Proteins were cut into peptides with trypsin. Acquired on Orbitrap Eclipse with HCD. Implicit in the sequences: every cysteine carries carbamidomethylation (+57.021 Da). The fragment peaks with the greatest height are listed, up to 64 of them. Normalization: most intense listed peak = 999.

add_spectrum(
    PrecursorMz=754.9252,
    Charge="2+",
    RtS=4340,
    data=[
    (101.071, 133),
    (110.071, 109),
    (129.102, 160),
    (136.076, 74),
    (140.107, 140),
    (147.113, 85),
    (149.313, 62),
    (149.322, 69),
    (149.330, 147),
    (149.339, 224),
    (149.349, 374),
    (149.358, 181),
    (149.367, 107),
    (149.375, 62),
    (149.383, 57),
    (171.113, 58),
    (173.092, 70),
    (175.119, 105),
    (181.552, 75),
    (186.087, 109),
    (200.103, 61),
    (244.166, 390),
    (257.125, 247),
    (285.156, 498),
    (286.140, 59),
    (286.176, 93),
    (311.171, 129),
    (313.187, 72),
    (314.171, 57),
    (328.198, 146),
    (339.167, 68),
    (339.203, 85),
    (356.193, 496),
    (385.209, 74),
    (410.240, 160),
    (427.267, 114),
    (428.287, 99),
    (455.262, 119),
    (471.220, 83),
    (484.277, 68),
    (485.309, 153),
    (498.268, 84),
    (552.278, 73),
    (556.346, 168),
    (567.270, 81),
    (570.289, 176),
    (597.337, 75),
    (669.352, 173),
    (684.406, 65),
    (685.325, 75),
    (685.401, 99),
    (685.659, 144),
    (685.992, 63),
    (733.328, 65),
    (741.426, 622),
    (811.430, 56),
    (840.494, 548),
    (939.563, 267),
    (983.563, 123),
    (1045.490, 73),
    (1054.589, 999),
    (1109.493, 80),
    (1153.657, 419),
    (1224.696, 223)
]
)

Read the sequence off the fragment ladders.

Precursor neutral mass is 1507.836 Da (m/z 754.9252, charge state 2+).

y series read C-terminus first; origin at water plus a proton (19.018):
y1 147.113: +128.095 = K
y2 244.166: +97.053 = P
y ion 428.287: +184.121 = a gap that may be A + L/I (this step gives no order)
y ion 485.309: +57.022 = G
y ion 556.346: +71.037 = A
y ion 684.406: +128.060 = Q
y ion 741.426: +57.020 = G
y ion 840.494: +99.068 = V
y ion 939.563: +99.069 = V
y ion 1054.589: +115.026 = D
y ion 1153.657: +99.068 = V
y ion 1224.696: +71.039 = A
Gap from the last y ion to MH+: 284.15 = a gap that may be F + H, or Q + R (this step gives no order)

b ions read from the N-terminal end; the starting point is a proton (1.007):
b ion 285.156: +284.149 = a gap that may be Q + R (this step gives no order)
b ion 356.193: +71.037 = A
b ion 455.262: +99.069 = V
b ion 570.289: +115.027 = D
b ion 669.352: +99.063 = V

These singly charged ions give only part of the sequence: <gap 284.149>AVDVVGQAG<gap 184.121>PK.

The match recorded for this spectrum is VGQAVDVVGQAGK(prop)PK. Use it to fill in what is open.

- VGQ: calculated 284.148, observed 284.149
- K(prop): calculated 184.121, observed 184.121
Calculated mass 1507.836 Da; observed 1507.836 Da.

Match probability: 0.90
What each peak is: 147.113: y1, 244.166: y2, 428.287: y3, 485.309: y4, 556.346: y5, 684.406: y6, 741.426: y7, 840.494: y8, 939.563: y9, 1054.589: y10, 1153.657: y11, 1224.696: y12, 285.156: b3, 356.193: b4, 455.262: b5, 570.289: b6, 669.352: b7, 339.167: b4-NH3, 552.278: b6-H2O, 129.102: a2, 328.198: a4, 427.267: a5, 171.113: internal AV, 186.087: internal GQ, 200.103: internal QA, 257.125: internal GQA, 286.140: internal AVD, 313.187: internal AGK(prop), 314.171: internal VDV, 339.203: internal GK(prop)P, 385.209: internal AVDV, 410.240: internal AGK(prop)P, 101.071: imm. Q